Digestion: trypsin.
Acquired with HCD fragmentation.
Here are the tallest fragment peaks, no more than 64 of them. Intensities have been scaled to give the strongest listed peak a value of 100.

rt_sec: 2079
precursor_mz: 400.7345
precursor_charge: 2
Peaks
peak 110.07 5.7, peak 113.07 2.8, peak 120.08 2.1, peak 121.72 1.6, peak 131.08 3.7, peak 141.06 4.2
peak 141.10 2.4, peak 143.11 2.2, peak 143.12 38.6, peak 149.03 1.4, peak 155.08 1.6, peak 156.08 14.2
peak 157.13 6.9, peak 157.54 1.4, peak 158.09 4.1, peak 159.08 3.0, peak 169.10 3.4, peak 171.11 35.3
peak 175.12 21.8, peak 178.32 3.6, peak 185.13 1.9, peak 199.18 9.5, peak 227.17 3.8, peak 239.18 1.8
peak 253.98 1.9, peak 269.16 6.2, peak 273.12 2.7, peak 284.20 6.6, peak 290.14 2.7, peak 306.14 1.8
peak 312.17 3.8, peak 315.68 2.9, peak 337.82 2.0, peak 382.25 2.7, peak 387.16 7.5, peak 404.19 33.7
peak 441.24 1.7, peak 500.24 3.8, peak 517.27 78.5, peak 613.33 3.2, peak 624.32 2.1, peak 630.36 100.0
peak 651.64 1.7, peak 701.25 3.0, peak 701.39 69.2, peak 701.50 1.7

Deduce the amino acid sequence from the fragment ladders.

Precursor record: m/z 400.7345 | charge 2+ | neutral mass 799.454 Da.

The y series goes from the C-terminus, and its starting value is water plus a proton (19.018):
y1 175.12: +156.10 = R
y2 290.14: +115.02 = D
y3 404.19: +114.05 = N
y4 517.27: +113.08 = L/I
y5 630.36: +113.09 = L/I
y6 701.39: +71.03 = A
Interval from the last y ion to the full peptide (MH+): 99.07 = V

b-ion ladder, read starting at the N-terminus, from a single proton (1.007):
b2 171.11: +170.10 = a gap that may be A + V, or G + L/I (this step gives no order)
b3 284.20: +113.09 = L/I

The matched peptide is VAILNDR, calculated mass 799.455 Da. These steps cannot tell L from I.

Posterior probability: 0.99
Assignments:
| m/z | ion |
|---|---|
| 143.12 | a2 |
| 157.13 | int AI-CO |
| 158.09 | y1-NH3 |
| 171.11 | b2 |
| 175.12 | y1 |
| 185.13 | int AI |
| 199.18 | int IL-CO |
| 227.17 | int IL |
| 273.12 | y2-NH3 |
| 284.20 | b3 |
| 290.14 | y2 |
| 315.68 | y5++ |
| 387.16 | y3-NH3 |
| 404.19 | y3 |
| 500.24 | y4-NH3 |
| 517.27 | y4 |
| 613.33 | y5-NH3 |
| 630.36 | y5 |
| 701.39 | y6 |